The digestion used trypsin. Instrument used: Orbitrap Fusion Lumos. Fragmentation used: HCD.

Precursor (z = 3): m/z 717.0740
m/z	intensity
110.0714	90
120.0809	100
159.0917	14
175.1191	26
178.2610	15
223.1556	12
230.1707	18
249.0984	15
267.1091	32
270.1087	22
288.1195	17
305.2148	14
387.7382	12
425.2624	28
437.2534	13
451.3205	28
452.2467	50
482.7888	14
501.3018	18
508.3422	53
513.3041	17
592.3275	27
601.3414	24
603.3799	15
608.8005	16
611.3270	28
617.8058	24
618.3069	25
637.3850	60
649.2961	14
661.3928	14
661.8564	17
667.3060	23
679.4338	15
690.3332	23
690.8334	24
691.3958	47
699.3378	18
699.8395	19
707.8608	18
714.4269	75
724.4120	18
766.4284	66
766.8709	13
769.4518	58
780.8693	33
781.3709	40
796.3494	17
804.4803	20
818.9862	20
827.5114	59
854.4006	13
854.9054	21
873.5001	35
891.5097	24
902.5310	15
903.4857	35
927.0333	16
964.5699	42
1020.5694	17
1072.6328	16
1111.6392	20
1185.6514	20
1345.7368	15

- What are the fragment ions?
  y1 175.12, y6 601.34, y7 714.43, y8 827.51, y9 964.57, y9(2+) 482.79, y10 1111.64, y12 1345.74, b3 592.33, b4 691.40, b5 804.48, b6 891.51, b8 1185.65, b9(2+) 661.86, b6-H2O 873.50, b7-H2O 1020.57, immonium H 110.07, immonium F 120.08, whole tag 305.21

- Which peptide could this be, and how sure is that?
  #1 (tmtpro)-DATVLSFFHILNGAALR | 99%

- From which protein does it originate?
  Leucine-rich PPR motif-containing protein, mitochondrial (Lrpprc, Q6PB66), residues 782 to 798.